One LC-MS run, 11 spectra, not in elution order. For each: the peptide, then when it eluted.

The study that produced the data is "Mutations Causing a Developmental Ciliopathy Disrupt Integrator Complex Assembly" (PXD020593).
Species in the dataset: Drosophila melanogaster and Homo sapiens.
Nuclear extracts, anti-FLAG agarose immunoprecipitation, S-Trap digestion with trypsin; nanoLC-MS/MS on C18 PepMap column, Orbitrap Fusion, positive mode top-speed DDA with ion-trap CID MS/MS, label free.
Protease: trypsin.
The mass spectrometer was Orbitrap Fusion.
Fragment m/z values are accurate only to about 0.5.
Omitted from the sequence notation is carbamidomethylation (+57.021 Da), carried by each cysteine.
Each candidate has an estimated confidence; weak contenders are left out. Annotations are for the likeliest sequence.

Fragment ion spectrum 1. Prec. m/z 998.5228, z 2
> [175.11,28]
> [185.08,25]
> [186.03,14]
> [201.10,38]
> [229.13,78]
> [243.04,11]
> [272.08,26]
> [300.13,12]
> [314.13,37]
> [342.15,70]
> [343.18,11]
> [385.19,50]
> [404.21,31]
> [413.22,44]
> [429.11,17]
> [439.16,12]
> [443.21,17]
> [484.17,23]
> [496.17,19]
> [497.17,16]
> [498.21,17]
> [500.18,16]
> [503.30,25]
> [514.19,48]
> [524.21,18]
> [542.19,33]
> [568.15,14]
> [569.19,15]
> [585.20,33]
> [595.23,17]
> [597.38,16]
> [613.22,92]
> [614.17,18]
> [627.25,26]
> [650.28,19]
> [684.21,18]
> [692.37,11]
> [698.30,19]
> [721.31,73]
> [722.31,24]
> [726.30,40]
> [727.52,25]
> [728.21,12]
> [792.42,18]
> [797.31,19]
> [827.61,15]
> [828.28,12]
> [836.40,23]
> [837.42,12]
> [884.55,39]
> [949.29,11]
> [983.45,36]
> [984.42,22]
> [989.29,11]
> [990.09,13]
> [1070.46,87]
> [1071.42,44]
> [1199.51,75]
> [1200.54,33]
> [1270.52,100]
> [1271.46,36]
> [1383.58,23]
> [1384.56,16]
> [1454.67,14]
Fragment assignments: 175.11: y1, 404.21: y3, 503.30: y4, 650.28: y5, 721.31: y6, 836.40: y7, 983.45: y8, 1070.46: y9, 1199.51: y10, 1270.52: y11, 1383.58: y12, 692.37: y12++, 1454.67: y13, 792.42: y14++, 884.55: y16++, 229.13: b2, 342.15: b3, 413.22: b4, 542.19: b5, 613.22: b6, 726.30: b7, 797.31: b8, 524.21: b5-H2O, 595.23: b6-H2O, 201.10: a2, 314.13: a3, 385.19: a4, 514.19: a5, 585.20: a6, 698.30: a7, 989.29: p-H2O++, 614.17: b6 isotope, 722.31: y6 isotope, 837.42: y7 isotope, 984.42: y8 isotope, 1071.42: y9 isotope, 1200.54: y10 isotope, 1271.46: y11 isotope, 1384.56: y12 isotope
Hits:
- VELAEAIAESFDAFVTKR (prob. 0.99)
tR = 36.4 min

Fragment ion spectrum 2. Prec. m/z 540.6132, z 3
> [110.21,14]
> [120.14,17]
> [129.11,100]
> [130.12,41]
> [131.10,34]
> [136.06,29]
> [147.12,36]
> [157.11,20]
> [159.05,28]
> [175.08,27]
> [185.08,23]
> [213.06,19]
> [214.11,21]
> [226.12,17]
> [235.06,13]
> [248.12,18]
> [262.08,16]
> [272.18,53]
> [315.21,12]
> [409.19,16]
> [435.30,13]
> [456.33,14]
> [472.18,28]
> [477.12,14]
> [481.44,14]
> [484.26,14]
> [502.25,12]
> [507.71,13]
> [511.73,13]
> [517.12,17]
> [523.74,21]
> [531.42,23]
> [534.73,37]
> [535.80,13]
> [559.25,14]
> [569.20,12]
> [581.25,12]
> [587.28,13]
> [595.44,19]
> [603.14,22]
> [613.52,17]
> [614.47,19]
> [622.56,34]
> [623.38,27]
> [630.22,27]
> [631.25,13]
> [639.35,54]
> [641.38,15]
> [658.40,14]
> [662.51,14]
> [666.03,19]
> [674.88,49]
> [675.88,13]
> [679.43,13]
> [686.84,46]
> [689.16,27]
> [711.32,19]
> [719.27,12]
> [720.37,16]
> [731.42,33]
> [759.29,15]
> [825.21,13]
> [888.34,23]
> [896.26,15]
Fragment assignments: 175.08: y1, 472.18: y4, 559.25: y5, 630.22: y6, 759.29: y7, 888.34: y8, 639.35: y12++, 674.88: y13++, 731.42: y14++, 159.05: b2, 272.18: b3, 517.12: b6, 531.42: b11++, 534.73: p-H2O+++, 631.25: y6 isotope
Hits:
- SALASSSKEEASPVTR (prob. 0.99)
tR = 11.7 min

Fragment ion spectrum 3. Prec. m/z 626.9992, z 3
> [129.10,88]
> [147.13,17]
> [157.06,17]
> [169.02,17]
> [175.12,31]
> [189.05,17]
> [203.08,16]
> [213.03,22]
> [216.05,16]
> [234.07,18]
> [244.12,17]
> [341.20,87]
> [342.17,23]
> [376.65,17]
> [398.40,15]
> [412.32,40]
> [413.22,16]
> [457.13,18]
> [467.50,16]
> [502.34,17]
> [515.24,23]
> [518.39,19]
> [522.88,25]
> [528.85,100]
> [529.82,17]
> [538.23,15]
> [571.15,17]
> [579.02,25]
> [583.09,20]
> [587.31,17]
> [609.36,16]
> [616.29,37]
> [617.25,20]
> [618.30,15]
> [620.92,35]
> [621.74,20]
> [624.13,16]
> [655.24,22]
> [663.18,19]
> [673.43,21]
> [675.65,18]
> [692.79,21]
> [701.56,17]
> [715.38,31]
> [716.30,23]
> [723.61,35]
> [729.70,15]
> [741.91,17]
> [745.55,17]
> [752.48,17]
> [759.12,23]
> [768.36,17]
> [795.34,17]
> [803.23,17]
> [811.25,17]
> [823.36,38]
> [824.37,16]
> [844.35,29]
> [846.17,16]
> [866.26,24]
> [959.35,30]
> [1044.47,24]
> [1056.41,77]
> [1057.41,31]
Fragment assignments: 147.13: y1, 244.12: y2, 341.20: y3, 515.24: y5, 616.29: y6, 715.38: y7, 844.35: y8, 959.35: y9, 1056.41: y10, 528.85: y10++, 663.18: y13++, 457.13: b4, 655.24: b6, 752.48: b7, 376.65: b7++, 823.36: b8, 412.32: b8++, 518.39: b10++, 129.10: y1-H2O, 620.92: p-H2O+++, 824.37: b8 isotope, 1057.41: y10 isotope
Hits:
- AKKEPTPAPDEVTSSPPK (prob. 0.99)
tR = 11.3 min

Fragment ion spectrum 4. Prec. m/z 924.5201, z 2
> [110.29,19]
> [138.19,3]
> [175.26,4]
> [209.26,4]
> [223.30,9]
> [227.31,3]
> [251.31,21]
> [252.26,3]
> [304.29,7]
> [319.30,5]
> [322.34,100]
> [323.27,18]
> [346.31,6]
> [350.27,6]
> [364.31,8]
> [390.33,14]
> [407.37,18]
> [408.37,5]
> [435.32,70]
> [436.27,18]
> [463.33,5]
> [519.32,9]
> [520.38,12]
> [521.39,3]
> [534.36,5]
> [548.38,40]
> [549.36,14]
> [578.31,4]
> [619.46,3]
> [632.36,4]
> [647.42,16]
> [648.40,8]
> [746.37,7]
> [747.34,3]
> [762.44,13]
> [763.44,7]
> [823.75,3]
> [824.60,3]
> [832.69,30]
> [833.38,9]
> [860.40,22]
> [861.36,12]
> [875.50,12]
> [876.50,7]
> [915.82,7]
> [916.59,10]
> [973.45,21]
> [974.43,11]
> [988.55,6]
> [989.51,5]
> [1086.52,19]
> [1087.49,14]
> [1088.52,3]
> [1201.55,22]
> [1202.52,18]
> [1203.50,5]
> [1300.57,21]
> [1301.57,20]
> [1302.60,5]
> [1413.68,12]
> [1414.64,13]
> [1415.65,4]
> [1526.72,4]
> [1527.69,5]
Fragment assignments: 175.26: y1, 319.30: y3, 390.33: y4, 519.32: y5, 632.36: y6, 746.37: y7, 860.40: y8, 973.45: y9, 1086.52: y10, 1201.55: y11, 1300.57: y12, 1413.68: y13, 1526.72: y14, 832.69: y15++, 322.34: b3, 435.32: b4, 548.38: b5, 647.42: b6, 762.44: b7, 875.50: b8, 988.55: b9, 304.29: b3-H2O, 407.37: a4, 520.38: a5, 619.46: a6, 436.27: b4 isotope, 549.36: b5 isotope, 648.40: b6 isotope, 747.34: y7 isotope, 763.44: b7 isotope, 861.36: y8 isotope, 876.50: b8 isotope, 974.43: y9 isotope, 989.51: b9 isotope, 1087.49: y10 isotope, 1202.52: y11 isotope, 1301.57: y12 isotope, 1414.64: y13 isotope, 1527.69: y14 isotope
Hits:
- LAHLIVDLLNNIEAGSR (prob. 0.99)
tR = 33.6 min

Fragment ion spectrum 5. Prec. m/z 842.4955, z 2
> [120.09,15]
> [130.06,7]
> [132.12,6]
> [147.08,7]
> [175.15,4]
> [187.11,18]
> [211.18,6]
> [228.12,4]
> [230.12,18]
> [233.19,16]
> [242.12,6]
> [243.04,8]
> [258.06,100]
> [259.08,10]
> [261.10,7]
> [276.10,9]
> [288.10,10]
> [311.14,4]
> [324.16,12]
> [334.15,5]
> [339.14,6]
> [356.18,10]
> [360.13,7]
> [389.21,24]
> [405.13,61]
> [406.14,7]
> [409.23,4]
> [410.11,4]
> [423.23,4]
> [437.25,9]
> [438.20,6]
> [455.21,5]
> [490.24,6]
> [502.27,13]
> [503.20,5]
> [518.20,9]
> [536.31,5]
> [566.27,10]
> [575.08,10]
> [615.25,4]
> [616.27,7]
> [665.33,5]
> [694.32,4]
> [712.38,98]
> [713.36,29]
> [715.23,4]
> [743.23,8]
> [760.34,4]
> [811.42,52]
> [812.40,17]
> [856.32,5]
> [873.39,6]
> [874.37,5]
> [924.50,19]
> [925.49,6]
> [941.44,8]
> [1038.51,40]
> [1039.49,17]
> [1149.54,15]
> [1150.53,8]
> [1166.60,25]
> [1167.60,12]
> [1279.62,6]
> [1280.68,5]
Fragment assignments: 147.08: y1, 276.10: y2, 389.21: y3, 502.27: y4, 615.25: y5, 712.38: y6, 811.42: y7, 924.50: y8, 1038.51: y9, 1166.60: y10, 1279.62: y11, 258.06: b2, 405.13: b3, 518.20: b4, 760.34: b6, 873.39: b7, 130.06: y1-NH3, 694.32: y6-H2O, 1149.54: y10-NH3, 743.23: b6-NH3, 856.32: b7-NH3, 230.12: a2, 490.24: a4, 120.09: imm F, 406.14: b3 isotope, 503.20: y4 isotope, 713.36: y6 isotope, 812.40: y7 isotope, 925.49: y8 isotope, 1039.49: y9 isotope, 1150.53: y10-NH3 isotope, 1167.60: y10 isotope, 1280.68: y11 isotope
Hits:
- AWFIQNIVPLLLEK (prob. 0.99)
tR = 40.2 min

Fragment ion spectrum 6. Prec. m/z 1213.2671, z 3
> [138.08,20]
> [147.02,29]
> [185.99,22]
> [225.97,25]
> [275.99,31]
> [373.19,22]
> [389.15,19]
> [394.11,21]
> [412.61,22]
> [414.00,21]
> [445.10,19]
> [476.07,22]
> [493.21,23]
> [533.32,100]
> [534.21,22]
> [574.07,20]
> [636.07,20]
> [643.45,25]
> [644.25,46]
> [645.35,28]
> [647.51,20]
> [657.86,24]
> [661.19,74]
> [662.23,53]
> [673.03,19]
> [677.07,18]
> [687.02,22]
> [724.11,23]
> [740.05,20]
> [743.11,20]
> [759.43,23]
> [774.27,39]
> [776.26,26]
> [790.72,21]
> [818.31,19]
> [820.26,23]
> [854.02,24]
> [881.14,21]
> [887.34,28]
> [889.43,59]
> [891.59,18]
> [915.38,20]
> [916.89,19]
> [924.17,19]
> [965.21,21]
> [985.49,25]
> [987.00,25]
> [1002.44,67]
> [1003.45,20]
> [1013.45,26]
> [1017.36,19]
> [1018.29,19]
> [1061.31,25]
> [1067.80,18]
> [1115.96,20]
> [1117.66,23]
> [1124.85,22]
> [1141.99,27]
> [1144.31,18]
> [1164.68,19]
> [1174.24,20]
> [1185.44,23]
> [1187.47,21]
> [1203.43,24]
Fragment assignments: 147.02: y1, 275.99: y2, 389.15: y3, 476.07: y4, 533.32: y5, 661.19: y6, 774.27: y7, 887.34: y8, 185.99: b2, 776.26: b7, 889.43: b8, 1002.44: b9, 881.14: b16++, 445.10: b4-NH3 or b8++, 534.21: y5 isotope, 1003.45: b9 isotope
Hits:
- KGEFNTVLLTVEGPQFCQGIDCQELIQGSLEK (prob. 0.99)
tR = 33.0 min

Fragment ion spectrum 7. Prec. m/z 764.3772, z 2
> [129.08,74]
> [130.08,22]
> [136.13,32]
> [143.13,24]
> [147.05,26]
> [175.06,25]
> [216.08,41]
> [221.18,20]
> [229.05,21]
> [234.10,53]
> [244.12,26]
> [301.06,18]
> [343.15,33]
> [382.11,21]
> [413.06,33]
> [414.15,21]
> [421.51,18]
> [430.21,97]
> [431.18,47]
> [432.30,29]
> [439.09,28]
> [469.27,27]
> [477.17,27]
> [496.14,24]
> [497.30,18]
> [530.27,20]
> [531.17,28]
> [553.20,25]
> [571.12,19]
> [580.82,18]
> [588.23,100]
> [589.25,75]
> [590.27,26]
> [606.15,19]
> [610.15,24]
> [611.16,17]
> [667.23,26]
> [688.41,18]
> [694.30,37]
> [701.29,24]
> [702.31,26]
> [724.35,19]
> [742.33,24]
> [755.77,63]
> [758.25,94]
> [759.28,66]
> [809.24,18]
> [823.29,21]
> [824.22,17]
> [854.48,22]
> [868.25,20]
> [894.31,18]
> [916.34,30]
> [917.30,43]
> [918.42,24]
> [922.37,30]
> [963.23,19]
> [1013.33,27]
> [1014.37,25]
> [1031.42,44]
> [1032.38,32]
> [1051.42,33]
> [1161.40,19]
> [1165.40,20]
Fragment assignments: 147.05: y1, 234.10: y2, 477.17: y4, 606.15: y5, 868.25: y7, 531.17: b4, 823.29: b6, 922.37: b7, 1051.42: b8, 1165.40: b9, 129.08: y1-H2O, 216.08: y2-H2O, 244.12: b2-H2O, 755.77: p-H2O++, 136.13: imm Y
Hits:
- FNRLEYVENESK (prob. 0.99)
tR = 14.8 min

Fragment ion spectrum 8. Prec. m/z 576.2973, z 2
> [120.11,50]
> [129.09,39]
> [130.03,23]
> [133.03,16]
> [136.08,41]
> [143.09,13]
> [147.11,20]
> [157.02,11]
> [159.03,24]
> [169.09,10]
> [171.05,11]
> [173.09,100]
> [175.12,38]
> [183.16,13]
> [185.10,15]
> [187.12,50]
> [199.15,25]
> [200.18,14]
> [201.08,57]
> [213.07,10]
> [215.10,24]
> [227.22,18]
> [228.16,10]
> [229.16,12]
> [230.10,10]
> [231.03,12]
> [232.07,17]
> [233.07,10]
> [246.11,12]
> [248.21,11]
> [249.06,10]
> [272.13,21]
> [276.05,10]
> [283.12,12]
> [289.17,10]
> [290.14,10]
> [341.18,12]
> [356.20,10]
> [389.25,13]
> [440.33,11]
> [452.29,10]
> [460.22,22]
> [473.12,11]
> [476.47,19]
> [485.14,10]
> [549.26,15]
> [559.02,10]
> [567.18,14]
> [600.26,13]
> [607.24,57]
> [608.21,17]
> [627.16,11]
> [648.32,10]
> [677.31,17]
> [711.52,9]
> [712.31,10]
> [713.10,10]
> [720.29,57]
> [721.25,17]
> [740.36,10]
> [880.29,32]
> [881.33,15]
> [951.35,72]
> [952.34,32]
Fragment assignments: 175.12: y1, 290.14: y2, 389.25: y3, 460.22: y4, 607.24: y5, 720.29: y6, 880.29: y7, 951.35: y8, 201.08: b2, 272.13: b3, 157.02: y1-H2O, 183.16: b2-H2O, 173.09: a2, 567.18: p-H2O++, 120.11: imm F, 608.21: y5 isotope, 721.25: y6 isotope, 881.33: y7 isotope, 952.34: y8 isotope
Hits:
- SIACIFAVDR (prob. 0.99)
tR = 25.0 min

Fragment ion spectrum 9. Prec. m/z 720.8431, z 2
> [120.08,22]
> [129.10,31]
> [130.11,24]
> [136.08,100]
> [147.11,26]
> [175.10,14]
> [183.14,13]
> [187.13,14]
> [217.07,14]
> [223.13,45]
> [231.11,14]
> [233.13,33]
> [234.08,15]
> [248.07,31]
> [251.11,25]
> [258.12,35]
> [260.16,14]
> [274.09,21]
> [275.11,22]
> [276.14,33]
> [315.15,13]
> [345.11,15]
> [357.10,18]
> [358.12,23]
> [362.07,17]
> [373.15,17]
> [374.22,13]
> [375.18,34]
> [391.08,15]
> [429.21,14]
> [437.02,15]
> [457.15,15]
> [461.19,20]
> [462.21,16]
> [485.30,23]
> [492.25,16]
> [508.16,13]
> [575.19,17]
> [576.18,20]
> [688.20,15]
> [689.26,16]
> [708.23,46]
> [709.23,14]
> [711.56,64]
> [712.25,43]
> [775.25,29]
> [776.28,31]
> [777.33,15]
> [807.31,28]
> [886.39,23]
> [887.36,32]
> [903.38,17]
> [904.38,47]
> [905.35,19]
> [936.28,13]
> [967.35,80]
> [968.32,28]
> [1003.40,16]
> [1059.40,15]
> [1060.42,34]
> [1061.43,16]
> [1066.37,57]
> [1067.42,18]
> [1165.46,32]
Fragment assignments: 175.10: y1, 391.08: y3, 492.25: y4, 708.23: y6, 807.31: y7, 967.35: y8, 1066.37: y9, 1165.46: y10, 276.14: b2, 375.18: b3, 373.15: y3-H2O, 258.12: b2-H2O, 357.10: b3-H2O, 358.12: b3-NH3, 457.15: b4-NH3, 248.07: a2, 711.56: p-H2O++, 120.08: imm F, 709.23: y6 isotope, 968.32: y8 isotope, 1067.42: y9 isotope
Hits:
- QFVVCVSETSER (prob. 0.99)
tR = 19.2 min

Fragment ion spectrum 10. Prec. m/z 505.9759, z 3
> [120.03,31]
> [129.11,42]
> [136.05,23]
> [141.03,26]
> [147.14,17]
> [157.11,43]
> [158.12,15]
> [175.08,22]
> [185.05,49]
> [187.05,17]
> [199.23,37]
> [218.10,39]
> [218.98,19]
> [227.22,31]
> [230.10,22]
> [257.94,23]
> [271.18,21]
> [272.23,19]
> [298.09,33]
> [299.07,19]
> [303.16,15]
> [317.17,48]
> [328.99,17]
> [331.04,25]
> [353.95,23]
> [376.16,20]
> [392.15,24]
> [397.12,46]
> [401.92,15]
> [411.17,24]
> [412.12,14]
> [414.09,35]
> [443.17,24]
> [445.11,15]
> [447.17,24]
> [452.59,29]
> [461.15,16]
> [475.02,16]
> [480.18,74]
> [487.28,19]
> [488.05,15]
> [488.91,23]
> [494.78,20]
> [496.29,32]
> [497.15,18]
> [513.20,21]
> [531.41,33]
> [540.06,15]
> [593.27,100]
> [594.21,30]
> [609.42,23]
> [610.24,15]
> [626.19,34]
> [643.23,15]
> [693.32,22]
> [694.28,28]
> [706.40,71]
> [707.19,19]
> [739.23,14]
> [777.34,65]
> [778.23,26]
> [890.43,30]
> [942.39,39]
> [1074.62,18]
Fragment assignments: 147.14: y1, 218.10: y2, 317.17: y3, 480.18: y4, 593.27: y5, 706.40: y6, 777.34: y7, 890.43: y8, 1074.62: y10, 328.99: b3, 513.20: b5, 626.19: b6, 739.23: b7, 129.11: y1-H2O, 187.05: a2, 136.05: imm Y, 778.23: y7 isotope
Hits:
- VDNIALLALIYVAK (prob. 0.99)
tR = 38.5 min

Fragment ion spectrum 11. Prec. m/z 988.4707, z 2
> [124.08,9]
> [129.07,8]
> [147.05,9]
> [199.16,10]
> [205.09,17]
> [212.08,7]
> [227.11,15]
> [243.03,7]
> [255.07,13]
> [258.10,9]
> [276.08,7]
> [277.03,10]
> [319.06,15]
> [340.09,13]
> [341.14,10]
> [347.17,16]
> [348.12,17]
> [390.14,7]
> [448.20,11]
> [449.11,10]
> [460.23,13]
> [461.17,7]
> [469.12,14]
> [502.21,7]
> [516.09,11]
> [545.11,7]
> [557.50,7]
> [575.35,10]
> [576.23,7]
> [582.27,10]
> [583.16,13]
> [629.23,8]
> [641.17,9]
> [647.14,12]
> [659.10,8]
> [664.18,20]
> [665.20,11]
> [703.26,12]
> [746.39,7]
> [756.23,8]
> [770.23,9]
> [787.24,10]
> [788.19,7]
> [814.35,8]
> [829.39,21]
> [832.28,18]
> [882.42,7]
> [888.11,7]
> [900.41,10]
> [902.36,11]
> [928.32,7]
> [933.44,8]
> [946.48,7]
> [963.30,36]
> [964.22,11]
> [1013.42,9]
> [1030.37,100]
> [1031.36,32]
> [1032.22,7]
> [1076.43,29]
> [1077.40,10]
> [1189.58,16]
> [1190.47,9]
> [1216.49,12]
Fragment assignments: 147.05: y1, 276.08: y2, 347.17: y3, 460.23: y4, 575.35: y5, 703.26: y6, 832.28: y7, 963.30: y8, 1076.43: y9, 1189.58: y10, 829.39: y14++, 205.09: b2, 319.06: b3, 545.11: b5, 787.24: b7, 900.41: b8, 1013.42: b9, 129.07: y1-H2O, 258.10: y2-H2O, 814.35: y7-H2O, 946.48: y8-NH3, 641.17: b6-NH3, 770.23: b7-NH3, 882.42: b8-H2O, 964.22: y8 isotope, 1077.40: y9 isotope, 1190.47: y10 isotope
Hits:
- GM[Oxidation]NPELELLMEQDLAEK (prob. 0.99)
tR = 29.6 min